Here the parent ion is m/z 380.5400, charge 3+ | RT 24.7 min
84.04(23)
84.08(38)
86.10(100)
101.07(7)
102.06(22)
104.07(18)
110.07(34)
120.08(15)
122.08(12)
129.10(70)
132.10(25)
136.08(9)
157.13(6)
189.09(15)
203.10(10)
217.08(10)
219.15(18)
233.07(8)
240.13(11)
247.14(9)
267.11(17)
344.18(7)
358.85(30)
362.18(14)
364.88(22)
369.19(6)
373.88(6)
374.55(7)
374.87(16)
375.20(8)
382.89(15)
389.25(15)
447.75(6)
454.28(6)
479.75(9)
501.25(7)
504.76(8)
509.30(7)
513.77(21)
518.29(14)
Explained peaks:
132.10,y1
267.11,b2
504.76,b8^2+
362.18,b3-H2O
374.87,parent-NH3^3+
84.04,E-H2O immonium
84.08,K-NH3 immonium
86.10,L/I immonium
102.06,E immonium
110.07,H immonium
Leading candidate: HELKEENKL
Match confidence: moderate, 75%
Also possible: anything else - very weak, 25%

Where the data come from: Species sampled: Homo sapiens. Sample conditions: strain: HMy2.C1R transfected with HLA-B*40:02; material: B lymphoblastoid cells; extract: HLA class I-bound peptides (W6/32 immunoaffinity, acid elution). Enzyme: none (no digestion step). Tandem mass spectra were obtained on Q Exactive by means of HCD fragmentation.